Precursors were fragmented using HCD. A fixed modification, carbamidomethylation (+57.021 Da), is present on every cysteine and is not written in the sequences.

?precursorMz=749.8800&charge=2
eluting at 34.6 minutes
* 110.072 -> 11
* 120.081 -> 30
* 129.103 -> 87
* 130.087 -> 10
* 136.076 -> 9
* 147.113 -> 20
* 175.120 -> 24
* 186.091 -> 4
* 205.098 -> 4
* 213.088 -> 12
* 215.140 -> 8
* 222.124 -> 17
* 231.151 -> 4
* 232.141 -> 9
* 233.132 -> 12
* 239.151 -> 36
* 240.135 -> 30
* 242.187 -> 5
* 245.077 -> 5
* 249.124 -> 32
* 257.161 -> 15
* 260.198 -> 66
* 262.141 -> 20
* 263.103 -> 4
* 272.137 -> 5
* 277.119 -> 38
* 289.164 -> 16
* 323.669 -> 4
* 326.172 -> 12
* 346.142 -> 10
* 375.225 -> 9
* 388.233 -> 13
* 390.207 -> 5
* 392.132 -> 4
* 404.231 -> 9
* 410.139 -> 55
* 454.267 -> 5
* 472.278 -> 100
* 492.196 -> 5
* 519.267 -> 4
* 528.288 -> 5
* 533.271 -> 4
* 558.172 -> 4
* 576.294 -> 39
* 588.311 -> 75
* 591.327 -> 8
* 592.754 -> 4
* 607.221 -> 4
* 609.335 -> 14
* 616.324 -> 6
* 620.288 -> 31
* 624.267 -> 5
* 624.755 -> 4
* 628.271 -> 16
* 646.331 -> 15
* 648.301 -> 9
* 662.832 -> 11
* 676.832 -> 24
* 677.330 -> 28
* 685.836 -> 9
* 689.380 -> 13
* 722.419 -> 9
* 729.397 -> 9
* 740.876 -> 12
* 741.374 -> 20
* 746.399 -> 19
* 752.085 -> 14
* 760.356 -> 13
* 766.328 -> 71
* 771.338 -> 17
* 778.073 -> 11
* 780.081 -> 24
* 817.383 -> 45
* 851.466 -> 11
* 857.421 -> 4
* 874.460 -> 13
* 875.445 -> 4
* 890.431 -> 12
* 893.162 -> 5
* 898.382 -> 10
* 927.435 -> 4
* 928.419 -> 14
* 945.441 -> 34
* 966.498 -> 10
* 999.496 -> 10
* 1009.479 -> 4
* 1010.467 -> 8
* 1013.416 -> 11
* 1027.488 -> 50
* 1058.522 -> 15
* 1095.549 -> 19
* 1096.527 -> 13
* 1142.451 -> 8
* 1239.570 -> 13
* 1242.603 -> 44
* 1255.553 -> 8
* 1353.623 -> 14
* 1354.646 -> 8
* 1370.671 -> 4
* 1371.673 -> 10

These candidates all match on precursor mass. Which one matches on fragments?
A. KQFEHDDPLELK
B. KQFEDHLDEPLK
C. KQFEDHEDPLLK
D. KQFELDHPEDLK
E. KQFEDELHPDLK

Candidate E. Number of matched b and y ions: 13 for A, 15 for B, 15 for C, 14 for D and 20 for E.

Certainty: almost certain
Assignments:
- 147.113: y1
- 260.198: y2
- 375.225: y3
- 472.278: y4
- 609.335: y5
- 722.419: y6
- 851.466: y7
- 966.498: y8
- 1242.603: y10
- 1370.671: y11
- 685.836: y11++
- 257.161: b2
- 404.231: b3
- 533.271: b4
- 648.301: b5
- 890.431: b7
- 1027.488: b8
- 1239.570: b10
- 620.288: b10++
- 676.832: b11++
- 129.103: y1-H2O
- 130.087: y1-NH3
- 242.187: y2-H2O
- 454.267: y4-H2O
- 591.327: y5-H2O
- 239.151: b2-H2O
- 240.135: b2-NH3
- 1009.479: b8-H2O
- 1010.467: b8-NH3
- 999.496: a8
- 740.876: precursor-H2O++
- 741.374: precursor-NH3++
- 213.088: internal-PD
- 245.077: internal-ED
- 249.124: internal-FE-CO
- 277.119: internal-FE
- 326.172: internal-PDL
- 110.072: immonium H
- 120.081: immonium F
- 677.330: b11++ M+1